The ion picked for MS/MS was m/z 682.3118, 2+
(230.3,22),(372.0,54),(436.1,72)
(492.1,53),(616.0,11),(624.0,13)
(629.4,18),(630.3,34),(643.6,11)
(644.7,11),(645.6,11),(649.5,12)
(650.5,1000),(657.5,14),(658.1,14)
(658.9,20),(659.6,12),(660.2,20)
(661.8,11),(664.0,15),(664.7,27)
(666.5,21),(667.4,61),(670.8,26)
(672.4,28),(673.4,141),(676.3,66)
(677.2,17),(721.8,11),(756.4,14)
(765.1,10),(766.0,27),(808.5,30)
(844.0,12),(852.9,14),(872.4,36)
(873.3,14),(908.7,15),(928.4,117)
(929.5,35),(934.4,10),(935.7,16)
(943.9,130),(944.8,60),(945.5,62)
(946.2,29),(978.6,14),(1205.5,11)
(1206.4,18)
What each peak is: 436.1 (y4), 492.1 (b2), 673.4 (parent-H2O++), 872.4 (y8), 873.3 (y8 13C), 928.4 (b6), 929.5 (b6 13C)
Match: [TMT6plex]-FDTYGDGM[Oxidation]GR (good)
Modifications: a TMT 6/10/11-plex tag on the N-terminus and oxidation on M8
Elemental formula: C55[13C]4H87N14[15N]O20S
Calculated monoisotopic mass: 1362.6077 Da
Mass error: +1.0 ppm
Intensity explained: 19%
Bond coverage: 2 of 9
Species: Mus musculus
Precursor neutral mass: 1362.609 Da
Order not fixed by the main ion series: F1-D2, T3-D6, G7-R10

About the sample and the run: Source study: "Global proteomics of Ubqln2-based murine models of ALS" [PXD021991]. Species listed for the study: Homo sapiens and Mus musculus. Sample details: material: hippocampus; tmt channels: Ubqln2 knockout and wild type littermates mixed; method: TMT10-plex SPS-MS3, Orbitrap Fusion; fraction: 2. The digestion used trypsin. The spectra were recorded with CID fragmentation. MS2 resolution: low (0.5 m/z tolerance).